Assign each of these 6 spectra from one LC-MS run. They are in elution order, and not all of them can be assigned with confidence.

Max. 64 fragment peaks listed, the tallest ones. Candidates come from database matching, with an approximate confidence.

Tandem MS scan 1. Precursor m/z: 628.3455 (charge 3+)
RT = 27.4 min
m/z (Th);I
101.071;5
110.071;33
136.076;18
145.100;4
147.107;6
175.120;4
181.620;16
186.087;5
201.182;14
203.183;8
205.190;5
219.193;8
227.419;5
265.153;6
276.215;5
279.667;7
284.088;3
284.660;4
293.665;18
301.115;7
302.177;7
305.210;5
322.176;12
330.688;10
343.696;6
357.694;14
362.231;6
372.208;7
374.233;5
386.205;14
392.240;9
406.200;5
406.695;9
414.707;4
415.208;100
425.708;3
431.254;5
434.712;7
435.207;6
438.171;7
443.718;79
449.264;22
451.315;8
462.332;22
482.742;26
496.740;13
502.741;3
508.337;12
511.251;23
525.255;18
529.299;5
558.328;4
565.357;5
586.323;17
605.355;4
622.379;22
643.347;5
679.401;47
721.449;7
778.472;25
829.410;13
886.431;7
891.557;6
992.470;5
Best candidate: unidentified

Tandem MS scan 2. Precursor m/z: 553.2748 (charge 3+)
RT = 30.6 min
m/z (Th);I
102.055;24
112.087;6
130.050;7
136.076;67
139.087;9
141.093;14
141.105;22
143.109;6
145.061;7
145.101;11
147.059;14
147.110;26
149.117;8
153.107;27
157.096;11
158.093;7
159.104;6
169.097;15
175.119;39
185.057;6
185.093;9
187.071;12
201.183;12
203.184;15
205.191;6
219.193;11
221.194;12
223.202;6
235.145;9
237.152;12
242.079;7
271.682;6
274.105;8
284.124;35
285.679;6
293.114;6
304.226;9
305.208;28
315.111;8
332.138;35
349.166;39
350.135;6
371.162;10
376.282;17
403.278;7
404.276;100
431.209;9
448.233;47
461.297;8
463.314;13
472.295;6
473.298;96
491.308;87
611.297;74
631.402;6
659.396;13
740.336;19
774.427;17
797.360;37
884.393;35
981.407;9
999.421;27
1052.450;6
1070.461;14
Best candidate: [iTRAQ8plex]-VSPADSGEYVC[Propionamide]R
Probability: 90%
Intensity explained: 74% | Cleavages seen: 11 of 11
Peak annotations: y1+ 175.119, y2+ 349.166, y3+ 448.233, y4+ 611.297, y5+ 740.336, y6+ 797.360, y7+ 884.393, y8+ 999.421, y9+ 1070.461, b1+ 404.276, b2+ 491.308, b4+ 659.396, b5+ 774.427, y1-NH3+ 158.093, y2-NH3+ 332.138, y3-NH3+ 431.209, y8-H2O+ 981.407, y9-H2O+ 1052.450, b2-H2O+ 473.298, a1+ 376.282, a2+ 463.314, internal-SG 145.061, internal-SP-CO 157.096, internal-PA 169.097, internal-SP 185.093, internal-AD 187.071, internal-ADS 274.105, internal-PAD 284.124, internal-EY 293.114, internal-GEY 350.135, imm(E) 102.055, imm(R-NH3) 112.087, imm(Y) 136.076

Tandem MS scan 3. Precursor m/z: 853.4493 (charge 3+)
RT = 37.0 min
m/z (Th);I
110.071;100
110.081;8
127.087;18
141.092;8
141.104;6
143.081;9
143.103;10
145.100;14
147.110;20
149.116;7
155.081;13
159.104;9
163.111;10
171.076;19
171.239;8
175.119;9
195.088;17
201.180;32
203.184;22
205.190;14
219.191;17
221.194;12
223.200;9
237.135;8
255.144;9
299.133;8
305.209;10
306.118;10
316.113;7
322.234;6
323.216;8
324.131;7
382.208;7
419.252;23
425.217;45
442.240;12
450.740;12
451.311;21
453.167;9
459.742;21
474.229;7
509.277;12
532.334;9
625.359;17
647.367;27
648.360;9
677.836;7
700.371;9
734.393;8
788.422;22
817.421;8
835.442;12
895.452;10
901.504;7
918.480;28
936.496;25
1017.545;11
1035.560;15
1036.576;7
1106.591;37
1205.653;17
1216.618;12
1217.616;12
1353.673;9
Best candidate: [iTRAQ8plex]-NLDSTTVAVHGEEIYC[Propionamide]K[iTRAQ8plex]
Probability: 90%
Intensity explained: 51% | Cleavages seen: 15 of 16 | Source protein: Cysteine and glycine-rich protein 1 (CSRP1, A0A8C2R4C2)
Peak annotations: y1+ 451.311, y2+ 625.359, y3+ 788.422, y4+ 901.504, y7+ 1216.618, y8+ 1353.673, b1+ 419.252, b2+ 532.334, b3+ 647.367, b4+ 734.393, b5+ 835.442, b6+ 936.496, b7+ 1035.560, b8+ 1106.591, b9+ 1205.653, b11++ 700.371, b5-H2O+ 817.421, b6-H2O+ 918.480, b7-H2O+ 1017.545, internal-HG 195.088, internal-VH 237.135, internal-GEE 316.113, internal-HGEE 453.167, imm(H) 110.071, intact tag 305.209, y7+ 13C 1217.616

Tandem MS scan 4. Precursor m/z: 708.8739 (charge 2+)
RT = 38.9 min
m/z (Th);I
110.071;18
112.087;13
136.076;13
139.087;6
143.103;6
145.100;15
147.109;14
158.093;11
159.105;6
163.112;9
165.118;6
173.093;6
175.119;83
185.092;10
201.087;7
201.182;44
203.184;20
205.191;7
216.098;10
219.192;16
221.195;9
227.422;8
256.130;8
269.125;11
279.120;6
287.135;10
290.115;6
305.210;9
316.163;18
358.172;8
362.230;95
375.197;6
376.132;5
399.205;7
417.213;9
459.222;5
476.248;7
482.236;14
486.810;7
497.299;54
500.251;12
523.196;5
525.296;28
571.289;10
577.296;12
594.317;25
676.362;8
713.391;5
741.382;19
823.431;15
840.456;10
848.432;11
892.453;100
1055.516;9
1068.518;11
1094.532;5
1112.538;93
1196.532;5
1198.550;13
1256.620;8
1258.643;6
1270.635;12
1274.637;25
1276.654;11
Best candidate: [iTRAQ8plex]-GYS[Dehydrated]FVTTAER
Probability: 90%
Intensity explained: 54% | Cleavages seen: 8 of 9
Peak annotations: y1+ 175.119, y3+ 375.197, y4+ 476.248, y5+ 577.296, y6+ 676.362, y7+ 823.431, y8+ 892.453, y9+ 1055.516, b1+ 362.230, b2+ 525.296, b3+ 594.317, b4+ 741.382, b5+ 840.456, y1-NH3+ 158.093, y2-NH3+ 287.135, y3-NH3+ 358.172, y4-NH3+ 459.222, a2+ 497.299, a4+ 713.391, internal-TA 173.093, internal-AE 201.087, internal-S[Dehydrated]FV 316.163, internal-S[Dehydrated]FVT 417.213, imm(R-NH3) 112.087, imm(Y) 136.076, intact tag 305.210

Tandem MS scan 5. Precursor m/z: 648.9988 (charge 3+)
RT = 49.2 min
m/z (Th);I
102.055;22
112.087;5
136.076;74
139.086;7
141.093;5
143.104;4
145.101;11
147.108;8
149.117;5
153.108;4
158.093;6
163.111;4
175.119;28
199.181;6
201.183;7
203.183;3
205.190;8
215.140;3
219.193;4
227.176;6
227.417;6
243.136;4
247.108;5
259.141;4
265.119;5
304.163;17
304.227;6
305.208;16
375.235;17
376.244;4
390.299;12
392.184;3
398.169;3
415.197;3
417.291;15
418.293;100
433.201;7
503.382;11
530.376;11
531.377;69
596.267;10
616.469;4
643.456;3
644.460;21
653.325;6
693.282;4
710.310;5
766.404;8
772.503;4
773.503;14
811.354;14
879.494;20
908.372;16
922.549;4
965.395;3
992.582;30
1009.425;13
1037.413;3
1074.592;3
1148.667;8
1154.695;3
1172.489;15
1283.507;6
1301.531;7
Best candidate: [iTRAQ8plex]-LLLEYTD[Dehydrated]TNYEER
Probability: 75%
Close rivals: [iTRAQ8plex]-LLLEYT[Dehydrated]DTNYEER, 10%
Localization is not certain.
Peak annotations (top candidate): y1+ 175.119, y2+ 304.163, y3+ 433.201, y4+ 596.267, y5+ 710.310, y6+ 811.354, y7+ 908.372, y8+ 1009.425, y9+ 1172.489, y10+ 1301.531, b1+ 418.293, b2+ 531.377, b3+ 644.460, b4+ 773.503, y1-NH3+ 158.093, y3-H2O+ 415.197, y5-NH3+ 693.282, y10-H2O+ 1283.507, a1+ 390.299, a2+ 503.382, a3+ 616.469, internal-LL-CO 199.181, internal-LE-CO 215.140, internal-LL 227.176, internal-LE 243.136, internal-YT-H2O 247.108, internal-YT 265.119, imm(E) 102.055, imm(R-NH3) 112.087, imm(Y) 136.076

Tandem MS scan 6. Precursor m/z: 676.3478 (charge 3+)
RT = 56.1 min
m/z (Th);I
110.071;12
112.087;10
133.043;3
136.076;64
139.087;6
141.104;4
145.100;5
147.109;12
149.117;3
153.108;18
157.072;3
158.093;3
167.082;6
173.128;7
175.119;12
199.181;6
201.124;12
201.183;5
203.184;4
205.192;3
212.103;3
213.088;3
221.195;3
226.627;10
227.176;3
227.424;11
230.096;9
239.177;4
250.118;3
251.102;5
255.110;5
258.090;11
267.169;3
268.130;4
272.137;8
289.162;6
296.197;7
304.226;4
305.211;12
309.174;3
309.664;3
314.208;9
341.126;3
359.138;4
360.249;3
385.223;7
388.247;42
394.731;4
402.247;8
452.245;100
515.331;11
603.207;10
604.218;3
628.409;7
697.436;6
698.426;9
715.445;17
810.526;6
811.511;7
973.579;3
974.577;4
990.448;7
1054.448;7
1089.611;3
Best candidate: [iTRAQ8plex]-M[Oxidation]PC[Carbamidomethyl]TEDYLS[Dehydrated]LILNR
Probability: 35%
Close rivals: [iTRAQ8plex]-M[Oxidation]PC[Carbamidomethyl]T[Dehydrated]EDYLSLILNR, 5%
Localization is not certain.
Peak annotations (top candidate): y1+ 175.119, y2+ 289.162, y3+ 402.247, y4+ 515.331, y5+ 628.409, y6+ 697.436, y7+ 810.526, y8+ 973.579, b1+ 452.245, b6+ 1054.448, y1-NH3+ 158.093, y2-NH3+ 272.137, y3-NH3+ 385.223, b6-CH4SO+ 990.448, internal-LI-CO 199.181, internal-LI 227.176, internal-PC[Carbamidomethyl]-CO 230.096, internal-PC[Carbamidomethyl] 258.090, internal-LS[Dehydrated]L 296.197, internal-PC[Carbamidomethyl]T-H2O 341.126, internal-PC[Carbamidomethyl]T 359.138, internal-PC[Carbamidomethyl]TED 603.207, imm(R-NH3) 112.087, imm(C(cam)) 133.043, imm(Y) 136.076, intact tag 305.211

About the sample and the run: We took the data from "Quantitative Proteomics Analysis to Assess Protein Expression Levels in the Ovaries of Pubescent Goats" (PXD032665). Organism of origin: Capra hircus. Recorded for this sample: strain: Anhui white goat; material: ovary; itraq mix: prepubertal and pubertal ovaries. Enzymatic digestion was performed using trypsin. The mass spectrometer used for acquisition was Q Exactive HF.